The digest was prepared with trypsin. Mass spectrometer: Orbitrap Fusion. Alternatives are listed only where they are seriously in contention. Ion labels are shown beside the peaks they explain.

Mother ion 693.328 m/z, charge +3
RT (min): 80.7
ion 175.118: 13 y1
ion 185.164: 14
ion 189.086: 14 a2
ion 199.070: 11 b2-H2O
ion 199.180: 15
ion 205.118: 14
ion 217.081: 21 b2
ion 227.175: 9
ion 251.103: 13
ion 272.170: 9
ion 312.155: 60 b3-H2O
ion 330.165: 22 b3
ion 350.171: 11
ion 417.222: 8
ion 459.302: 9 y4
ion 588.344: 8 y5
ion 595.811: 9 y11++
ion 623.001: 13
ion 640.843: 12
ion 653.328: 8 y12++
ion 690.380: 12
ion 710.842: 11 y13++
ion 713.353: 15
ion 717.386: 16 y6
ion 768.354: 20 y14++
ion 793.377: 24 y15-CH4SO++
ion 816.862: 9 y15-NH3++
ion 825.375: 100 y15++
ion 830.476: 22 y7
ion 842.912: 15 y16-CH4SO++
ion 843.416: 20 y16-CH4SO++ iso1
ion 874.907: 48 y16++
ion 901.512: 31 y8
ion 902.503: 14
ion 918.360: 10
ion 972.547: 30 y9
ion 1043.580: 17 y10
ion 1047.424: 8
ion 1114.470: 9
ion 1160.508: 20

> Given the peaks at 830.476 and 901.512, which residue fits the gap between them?
The two peaks differ by 71.036; this matches alanine (A), residue mass 71.037.

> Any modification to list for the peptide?
Yes; oxidation on M9.

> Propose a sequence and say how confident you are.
{"DTLVNDDDM[Oxidation]AAALEEGKVR": "near certain, 99%"}

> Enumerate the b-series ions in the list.
b2 and b3.

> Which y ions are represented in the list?
y1, y4, y5, y6, y7, y8, y9, y10, y11, y12, y13, y14, y15 and y16.